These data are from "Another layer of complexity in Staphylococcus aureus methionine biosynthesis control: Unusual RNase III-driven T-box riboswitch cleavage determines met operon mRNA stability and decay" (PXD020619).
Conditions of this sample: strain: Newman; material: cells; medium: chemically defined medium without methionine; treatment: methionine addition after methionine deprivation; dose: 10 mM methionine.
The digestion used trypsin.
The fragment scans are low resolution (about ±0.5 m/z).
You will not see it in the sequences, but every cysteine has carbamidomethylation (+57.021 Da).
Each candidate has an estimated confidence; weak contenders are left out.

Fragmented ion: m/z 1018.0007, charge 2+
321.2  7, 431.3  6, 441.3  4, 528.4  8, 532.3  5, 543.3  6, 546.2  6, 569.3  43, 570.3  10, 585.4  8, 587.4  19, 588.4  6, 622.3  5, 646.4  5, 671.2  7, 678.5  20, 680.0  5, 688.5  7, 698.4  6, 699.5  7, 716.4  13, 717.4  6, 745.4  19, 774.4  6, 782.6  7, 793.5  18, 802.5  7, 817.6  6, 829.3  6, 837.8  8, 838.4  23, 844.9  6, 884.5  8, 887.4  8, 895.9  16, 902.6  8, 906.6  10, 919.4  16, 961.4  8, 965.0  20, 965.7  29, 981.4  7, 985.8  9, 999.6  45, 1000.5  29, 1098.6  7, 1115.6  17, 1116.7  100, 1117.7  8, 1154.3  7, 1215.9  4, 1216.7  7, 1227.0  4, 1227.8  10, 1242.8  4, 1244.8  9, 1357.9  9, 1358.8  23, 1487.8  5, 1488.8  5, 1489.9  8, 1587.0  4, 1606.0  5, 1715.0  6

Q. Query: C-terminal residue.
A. That is arginine (R).

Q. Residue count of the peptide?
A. 17 residues long.

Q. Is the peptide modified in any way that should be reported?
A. Yes. Mods: a heavy SILAC label on K16 and a heavy SILAC label on R17.

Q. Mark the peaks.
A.
321.2  y2 +K[Label:13C(6)15N(2)]R[Label:13C(6)15N(4)]
678.5  y5 +ELD
793.5  y6 +D
906.6  y7 +L
1116.7  y9 +PI
1244.8  y10 +Q
1358.8  y11 +N
680.0  y11(2+)
1489.9  y12 +M
745.4  y12(2+)
838.4  y14(2+) +AD
895.9  y15(2+) +D
961.4  y16(2+) +M
431.3  b4
546.2  b5 +D
919.4  b8 +MNQ
1242.8  b11 +PIL
532.3  y4-NH3
1098.6  y9-H2O
1227.8  y10-NH3
774.4  b7-NH3
999.6  b9-NH3
1000.5  b9-NH3 isotope
1117.7  y9 isotope

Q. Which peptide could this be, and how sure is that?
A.
#1 LMDADMNQPILDELDK[Label:13C(6)15N(2)]R[Label:13C(6)15N(4)] | almost certain, 99%

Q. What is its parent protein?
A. Coenzyme A disulfide reductase (cdr, A6QFI1), residues 186 to 202.